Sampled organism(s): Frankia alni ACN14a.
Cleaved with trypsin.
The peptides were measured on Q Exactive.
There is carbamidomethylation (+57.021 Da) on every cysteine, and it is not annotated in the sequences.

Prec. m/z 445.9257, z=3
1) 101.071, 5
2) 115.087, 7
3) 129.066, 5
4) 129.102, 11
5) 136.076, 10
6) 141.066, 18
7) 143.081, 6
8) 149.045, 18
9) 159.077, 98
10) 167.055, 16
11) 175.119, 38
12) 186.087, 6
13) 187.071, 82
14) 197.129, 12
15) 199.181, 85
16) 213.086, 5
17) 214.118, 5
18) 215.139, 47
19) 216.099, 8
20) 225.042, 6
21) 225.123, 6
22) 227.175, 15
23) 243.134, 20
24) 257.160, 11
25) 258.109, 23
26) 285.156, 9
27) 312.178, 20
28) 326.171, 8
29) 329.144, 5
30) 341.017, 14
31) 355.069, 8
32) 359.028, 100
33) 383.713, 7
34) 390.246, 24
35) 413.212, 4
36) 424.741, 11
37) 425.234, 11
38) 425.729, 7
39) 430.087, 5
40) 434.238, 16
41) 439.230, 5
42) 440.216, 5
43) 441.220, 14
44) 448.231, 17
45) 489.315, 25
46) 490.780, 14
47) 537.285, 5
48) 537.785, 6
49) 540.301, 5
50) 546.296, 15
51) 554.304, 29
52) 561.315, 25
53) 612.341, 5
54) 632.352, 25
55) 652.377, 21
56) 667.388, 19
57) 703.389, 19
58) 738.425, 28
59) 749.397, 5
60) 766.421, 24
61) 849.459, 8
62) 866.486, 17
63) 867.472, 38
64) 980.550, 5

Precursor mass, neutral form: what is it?
By the relation M = (m/z − 1.00728) × 3, M is 1334.755 Da.

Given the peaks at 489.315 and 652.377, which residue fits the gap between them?
gap=163.062; residue=tyrosine (Y); residue mass=163.063

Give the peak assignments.
175.119	y1
390.246	y3
489.315	y4
652.377	y5
766.421	y6
383.713	y6^2
867.472	y7
434.238	y7^2
980.550	y8
490.780	y8^2
227.175	b2
749.397	y6-NH3
849.459	y7-H2O
425.234	y7-H2O^2
425.729	y7-NH3^2
546.296	y9-H2O^2
199.181	a2
136.076	immonium Y

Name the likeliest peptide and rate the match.
LIELTNYVSKR
Probability correct: 99%
Probable co-eluting peptide: DAAGGVQAIIEHR/3 at m/z 446.24, with b2 187.071, b3 258.109, y2 312.178, y3 441.220, y4 554.304, y5 667.388, y6 738.425, y7 866.486